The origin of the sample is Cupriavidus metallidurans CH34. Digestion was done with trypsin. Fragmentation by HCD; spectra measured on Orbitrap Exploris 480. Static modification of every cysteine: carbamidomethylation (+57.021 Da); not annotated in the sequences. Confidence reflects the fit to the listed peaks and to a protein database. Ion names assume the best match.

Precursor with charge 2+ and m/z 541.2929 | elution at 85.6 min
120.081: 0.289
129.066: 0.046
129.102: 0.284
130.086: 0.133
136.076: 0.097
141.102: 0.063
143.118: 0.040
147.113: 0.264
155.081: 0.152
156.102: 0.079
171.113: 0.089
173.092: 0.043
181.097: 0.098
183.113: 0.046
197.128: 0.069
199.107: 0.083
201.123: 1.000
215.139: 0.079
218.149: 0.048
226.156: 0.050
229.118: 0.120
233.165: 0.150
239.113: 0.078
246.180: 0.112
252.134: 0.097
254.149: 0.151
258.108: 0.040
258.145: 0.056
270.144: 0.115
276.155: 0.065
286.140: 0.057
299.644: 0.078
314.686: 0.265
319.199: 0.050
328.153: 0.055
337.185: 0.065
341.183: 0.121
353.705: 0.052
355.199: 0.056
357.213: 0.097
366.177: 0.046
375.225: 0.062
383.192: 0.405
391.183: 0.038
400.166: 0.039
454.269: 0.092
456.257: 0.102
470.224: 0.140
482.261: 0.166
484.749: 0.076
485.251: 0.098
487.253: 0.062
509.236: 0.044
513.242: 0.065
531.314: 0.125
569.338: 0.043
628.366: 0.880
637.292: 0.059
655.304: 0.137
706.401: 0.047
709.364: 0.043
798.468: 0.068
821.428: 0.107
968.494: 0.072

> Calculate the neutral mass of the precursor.
From (m/z − 1.00728) × 2 we get 1080.571 Da.

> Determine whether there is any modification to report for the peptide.
No, nothing to report.

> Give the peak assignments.
y1 +K 147.113
y2 +A 218.149
y3 +T 319.199
y4 +H 456.257
y5 +I 569.338
y6 +H 706.401
y6²⁺ 353.705
y7 +D 821.428
y8 +F 968.494
y8²⁺ 484.749
b4 513.242
y1-H2O 129.102
y1-NH3 130.086
y2-NH3 201.123
a2 233.165
a4 485.251
internal-DHI 366.177
immonium F 120.081

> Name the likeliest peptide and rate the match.
1. IFDHIHTAK - confident